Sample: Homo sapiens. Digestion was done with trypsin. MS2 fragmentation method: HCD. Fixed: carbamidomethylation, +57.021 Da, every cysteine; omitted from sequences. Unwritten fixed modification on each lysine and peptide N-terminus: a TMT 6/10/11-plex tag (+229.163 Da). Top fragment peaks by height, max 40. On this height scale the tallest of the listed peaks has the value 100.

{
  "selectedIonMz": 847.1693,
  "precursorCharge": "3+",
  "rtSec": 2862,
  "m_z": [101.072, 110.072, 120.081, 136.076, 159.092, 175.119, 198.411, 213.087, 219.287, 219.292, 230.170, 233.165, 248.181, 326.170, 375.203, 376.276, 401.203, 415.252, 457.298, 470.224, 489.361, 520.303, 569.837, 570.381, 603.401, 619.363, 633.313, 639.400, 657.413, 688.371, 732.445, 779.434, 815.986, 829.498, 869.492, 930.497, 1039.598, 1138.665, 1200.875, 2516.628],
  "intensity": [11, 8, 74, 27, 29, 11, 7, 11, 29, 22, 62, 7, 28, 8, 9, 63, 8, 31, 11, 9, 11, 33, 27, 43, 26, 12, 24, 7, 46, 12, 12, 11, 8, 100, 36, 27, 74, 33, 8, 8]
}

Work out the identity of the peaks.
376.276 [y1 +K], 489.361 [y2 +L], 603.401 [y3 +N], 732.445 [y4 +E], 829.498 [y5 +P], 415.252 [y5^2+], 457.298 [b2 +NL], 570.381 [b3 +I], 657.413 [b4 +S], 869.492 [b6 +PD], 1039.598 [b8 +LG], 1138.665 [b9 +V], 569.837 [y8-17^2+], 639.400 [b4-18], 213.087 [internal PD], 326.170 [internal PDL], 375.203 [internal FLN], 120.081 [imm(F)], 230.170 [intact tag]

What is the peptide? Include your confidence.
NLISPDLGVVFLNVPENLK
Reliability: almost certain, 99%

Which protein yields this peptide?
Microtubule-associated protein 1B (MAP1B, P46821), residues 348 to 366.

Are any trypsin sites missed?
Zero.

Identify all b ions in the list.
b2, b3, b4, b6, b8 and b9.

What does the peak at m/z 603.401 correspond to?
m/z 603.401 corresponds to y3, i.e. the last 3 residues (NLK), charge 1+.